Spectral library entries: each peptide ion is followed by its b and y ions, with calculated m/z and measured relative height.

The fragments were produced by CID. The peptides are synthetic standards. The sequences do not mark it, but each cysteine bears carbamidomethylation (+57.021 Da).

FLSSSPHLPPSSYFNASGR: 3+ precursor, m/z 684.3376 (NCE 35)
> 232.140		1 (y2)
> 261.160		6 (b2)
> 319.172		1 (y3)
> 326.164		1 (y6 2+)
> 348.192		1 (b3)
> 390.210		2 (y4)
> 407.696		1 (y7 2+)
> 435.224		1 (b4)
> 435.229		1 (b8 2+)
> 451.212		1 (y8 2+)
> 483.756		1 (b9 2+)
> 504.252		8 (y5)
> 522.256		22 (b5)
> 532.282		1 (b10 2+)
> 543.254		1 (y10 2+)
> 575.798		1 (b11 2+)
> 591.781		30 (y11 2+)
> 619.309		1 (b6)
> 619.314		1 (b12 2+)
> 648.323		3 (y12 2+)
> 651.321		10 (y6)
> 700.846		2 (b13 2+)
> 716.852		1 (y13 2+)
> 756.367		1 (b7)
> 765.378		13 (y14 2+)
> 774.380		5 (b14 2+)
> 808.894		4 (y15 2+)
> 814.384		2 (y7)
> 831.402		3 (b15 2+)
> 852.410		8 (y16 2+)
> 866.920		3 (b16 2+)
> 869.452		6 (b8)
> 895.926		100 (y17 2+)
> 901.416		2 (y8)
> 910.436		1 (b17 2+)
> 952.469		3 (y18 2+)
> 966.504		1 (b9)
> 988.448		1 (y9)
> 1063.557		1 (b10)
> 1085.501		1 (y10)
> 1150.589		1 (b11)
> 1182.554		3 (y11)
> 1237.621		1 (b12)
> 1295.638		1 (y12)
> 1400.684		1 (b13)
> 1432.697		1 (y13)

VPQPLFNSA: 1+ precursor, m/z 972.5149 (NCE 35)
> 325.187		3 (b3)
> 422.240		1 (b4)
> 438.198		3 (y4)
> 535.324		10 (b5)
> 551.282		1 (y5)
> 648.335		100 (y6)
> 682.392		26 (b6)
> 776.394		13 (y7)
> 796.435		26 (b7)
> 873.446		21 (y8)
> 883.467		14 (b8)

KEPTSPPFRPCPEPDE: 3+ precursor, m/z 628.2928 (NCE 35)
> 258.145		1 (b2)
> 263.087		1 (y2)
> 272.142		1 (b5 2+)
> 320.669		1 (b6 2+)
> 355.198		1 (b3)
> 360.140		20 (y3)
> 369.195		1 (b7 2+)
> 442.729		1 (b8 2+)
> 456.245		1 (b4)
> 489.183		1 (y4)
> 500.214		1 (y8 2+)
> 520.780		7 (b9 2+)
> 543.277		1 (b5)
> 569.306		1 (b10 2+)
> 573.748		1 (y9 2+)
> 586.235		4 (y5)
> 622.274		1 (y10 2+)
> 640.330		1 (b6)
> 649.322		11 (b11 2+)
> 670.801		1 (y11 2+)
> 697.848		1 (b12 2+)
> 714.317		1 (y12 2+)
> 737.383		1 (b7)
> 746.266		1 (y6)
> 762.369		100 (b13 2+)
> 810.896		2 (b14 2+)
> 813.367		1 (y14 2+)
> 843.319		2 (y7)
> 868.409		25 (b15 2+)
> 877.888		2 (y15 2+)
> 884.451		1 (b8)
> 999.420		1 (y8)
> 1040.552		1 (b9)
> 1137.605		1 (b10)
> 1146.488		1 (y9)
> 1243.541		1 (y10)
> 1297.636		1 (b11)

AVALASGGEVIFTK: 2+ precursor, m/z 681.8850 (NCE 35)
> 242.150		13 (b3)
> 248.160		8 (y2)
> 355.234		15 (b4)
> 395.229		60 (y3)
> 397.226		1 (y7 2+)
> 426.271		28 (b5)
> 469.253		1 (y9 2+)
> 504.772		1 (y10 2+)
> 508.313		33 (y4)
> 513.303		27 (b6)
> 561.314		9 (y11 2+)
> 570.325		12 (b7)
> 596.832		29 (y12 2+)
> 607.381		12 (y5)
> 627.346		5 (b8)
> 646.366		1 (y13 2+)
> 736.424		8 (y6)
> 756.389		11 (b9)
> 793.445		30 (y7)
> 850.467		69 (y8)
> 855.457		34 (b10)
> 937.499		100 (y9)
> 968.541		67 (b11)
> 1008.536		70 (y10)
> 1115.609		24 (b12)
> 1121.620		14 (y11)
> 1192.657		13 (y12)
> 1216.657		14 (b13)

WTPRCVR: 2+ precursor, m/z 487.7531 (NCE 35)
> 175.119		37 (y1)
> 271.148		24 (b4 2+)
> 274.187		10 (y2)
> 288.134		22 (b2)
> 295.663		1 (y4 2+)
> 344.190		100 (y5 2+)
> 394.713		16 (y6 2+)
> 400.697		3 (b6 2+)
> 434.218		24 (y3)
> 541.288		6 (b4)
> 590.319		3 (y4)
> 687.372		30 (y5)
> 701.319		7 (b5)
> 788.420		3 (y6)
> 800.387		62 (b6)

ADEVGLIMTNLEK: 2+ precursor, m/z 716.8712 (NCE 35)
> 276.155		6 (y2)
> 316.114		11 (b3)
> 368.189		2 (y6 2+)
> 389.239		3 (y3)
> 415.182		12 (b4)
> 472.204		5 (b5)
> 481.273		3 (y8 2+)
> 503.282		32 (y4)
> 509.784		1 (y9 2+)
> 559.318		3 (y10 2+)
> 585.288		47 (b6)
> 604.330		50 (y5)
> 623.839		15 (y11 2+)
> 681.353		10 (y12 2+)
> 698.372		100 (b7)
> 735.371		90 (y6)
> 829.412		24 (b8)
> 848.455		93 (y7)
> 930.460		22 (b9)
> 961.539		14 (y8)
> 1018.560		70 (y9)
> 1044.503		6 (b10)
> 1117.629		12 (y10)
> 1157.587		11 (b11)
> 1246.671		1 (y11)
> 1286.630		14 (b12)

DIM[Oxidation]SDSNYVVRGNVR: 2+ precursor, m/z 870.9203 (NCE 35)
> 274.187		1 (y2)
> 376.154		2 (b3)
> 388.230		1 (y3)
> 400.248		1 (y7 2+)
> 445.252		12 (y4)
> 463.186		1 (b4)
> 481.780		2 (y8 2+)
> 538.802		2 (y9 2+)
> 578.213		1 (b5)
> 601.353		3 (y5)
> 639.831		10 (y11 2+)
> 665.245		2 (b6)
> 677.309		1 (b12 2+)
> 683.347		17 (y12 2+)
> 700.421		2 (y6)
> 734.330		1 (b13 2+)
> 756.865		3 (y13 2+)
> 779.288		1 (b7)
> 799.490		5 (y7)
> 813.407		100 (y14 2+)
> 942.351		3 (b8)
> 962.553		3 (y8)
> 1041.419		1 (b9)
> 1076.596		1 (y9)
> 1140.488		1 (b10)
> 1163.628		2 (y10)
> 1278.655		1 (y11)
> 1296.589		4 (b11)
> 1353.610		1 (b12)
> 1365.687		1 (y12)
> 1467.653		1 (b13)
> 1566.722		6 (b14)

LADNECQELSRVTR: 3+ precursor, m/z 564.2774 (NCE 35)
> 175.119		1 (y1)
> 185.128		4 (b2)
> 188.121		1 (y3 2+)
> 266.172		1 (y4 2+)
> 276.167		1 (y2)
> 300.155		2 (b3)
> 309.688		1 (y5 2+)
> 366.230		3 (y6 2+)
> 375.235		1 (y3)
> 414.198		1 (b4)
> 430.751		3 (y7 2+)
> 494.780		5 (y8 2+)
> 531.336		1 (y4)
> 543.241		5 (b5)
> 574.796		13 (y9 2+)
> 618.368		1 (y5)
> 639.317		10 (y10 2+)
> 696.338		16 (y11 2+)
> 703.272		1 (b6)
> 708.333		1 (b12 2+)
> 753.852		100 (y12 2+)
> 758.857		1 (b13 2+)
> 789.370		31 (y13 2+)
> 831.330		1 (b7)
> 960.373		1 (b8)
> 1073.457		1 (b9)
> 1160.489		1 (b10)

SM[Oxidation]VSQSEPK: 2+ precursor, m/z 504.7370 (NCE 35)
> 235.075		59 (b2)
> 244.166		25 (y2)
> 294.653		9 (y5 2+)
> 334.143		41 (b3)
> 373.208		17 (y3)
> 387.703		6 (y7 2+)
> 421.175		17 (b4)
> 549.234		9 (b5)
> 588.299		27 (y5)
> 636.266		33 (b6)
> 675.331		77 (y6)
> 765.308		35 (b7)
> 774.399		100 (y7)
> 862.361		8 (b8)

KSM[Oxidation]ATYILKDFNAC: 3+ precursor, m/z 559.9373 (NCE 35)
> 179.048		24 (y1)
> 182.088		1 (b3 2+)
> 216.134		1 (b2)
> 250.086		10 (y2)
> 268.131		1 (b5 2+)
> 349.663		1 (b6 2+)
> 363.170		1 (b3)
> 364.129		6 (y3)
> 377.663		1 (y6 2+)
> 406.205		16 (b7 2+)
> 434.205		6 (y7 2+)
> 434.207		6 (b4)
> 462.747		26 (b8 2+)
> 490.747		3 (y8 2+)
> 511.197		2 (y4)
> 526.794		10 (b9 2+)
> 535.254		5 (b5)
> 572.279		1 (y9 2+)
> 584.308		4 (b10 2+)
> 626.224		10 (y5)
> 657.842		35 (b11 2+)
> 658.321		35 (y11 2+)
> 698.318		20 (b6)
> 714.863		55 (b12 2+)
> 750.382		100 (b13 2+)
> 754.319		12 (y6)
> 775.355		3 (y13 2+)
> 811.402		18 (b7)
> 867.403		7 (y7)
> 924.486		13 (b8)
> 980.487		1 (y8)
> 1052.581		1 (b9)
> 1167.608		1 (b10)
> 1314.676		1 (b11)